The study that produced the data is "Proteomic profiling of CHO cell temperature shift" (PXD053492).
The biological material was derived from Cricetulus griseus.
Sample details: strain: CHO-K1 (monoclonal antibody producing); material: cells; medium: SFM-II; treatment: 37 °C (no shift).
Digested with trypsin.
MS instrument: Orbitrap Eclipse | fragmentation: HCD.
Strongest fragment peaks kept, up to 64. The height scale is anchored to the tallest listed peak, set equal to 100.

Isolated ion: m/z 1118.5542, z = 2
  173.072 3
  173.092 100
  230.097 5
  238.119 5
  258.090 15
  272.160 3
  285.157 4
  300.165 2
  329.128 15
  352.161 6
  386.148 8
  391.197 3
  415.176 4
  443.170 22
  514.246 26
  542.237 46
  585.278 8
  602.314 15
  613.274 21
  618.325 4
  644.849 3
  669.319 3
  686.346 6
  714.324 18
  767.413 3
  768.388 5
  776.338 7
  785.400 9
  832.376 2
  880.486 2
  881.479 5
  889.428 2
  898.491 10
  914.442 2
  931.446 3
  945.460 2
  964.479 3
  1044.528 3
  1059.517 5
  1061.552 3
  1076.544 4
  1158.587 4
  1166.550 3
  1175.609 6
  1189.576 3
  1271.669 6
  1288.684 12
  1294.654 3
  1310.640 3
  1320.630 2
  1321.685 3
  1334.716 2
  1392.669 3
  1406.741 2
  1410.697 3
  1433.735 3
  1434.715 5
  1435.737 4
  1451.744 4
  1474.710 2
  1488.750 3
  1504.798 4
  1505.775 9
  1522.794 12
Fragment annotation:
- 173.092: y2 +PG
- 272.160: y3 +V
- 714.324: y8
- 785.400: b8
- 898.491: b9 +I
- 1061.552: b10 +Y
- 1175.609: b11 +N
- 1288.684: b12 +L
- 1451.744: b13 +Y
- 1522.794: b14 +A
- 767.413: b8-H2O
- 768.388: b8-NH3
- 880.486: b9-H2O
- 881.479: b9-NH3
- 1044.528: b10-NH3
- 1158.587: b11-NH3
- 1271.669: b12-NH3
- 1433.735: b13-H2O
- 1434.715: b13-NH3
- 1504.798: b14-H2O
- 1505.775: b14-NH3
- 230.097: internal PC[+57.0215]-CO
- 258.090: internal PC[+57.0215]
- 285.157: internal GLN
- 329.128: internal APC[+57.0215]
- 386.148: internal PC[+57.0215]AG
- 391.197: internal NIY
- 443.170: internal PC[+57.0215]AGG
- 542.237: internal PC[+57.0215]AGGV
Peptide call: IVSNSGLNIYNLYAPC[+57.0215]AGGVPG
Probability correct: 90%
Chemical formula: C99H154N26O31S
Mass error: -2.5 ppm
Share of listed intensity explained: 67%
Specificity: one end was not made by the enzyme
Order not fixed by the main ion series: I1-N8, P15-G19, P21-G22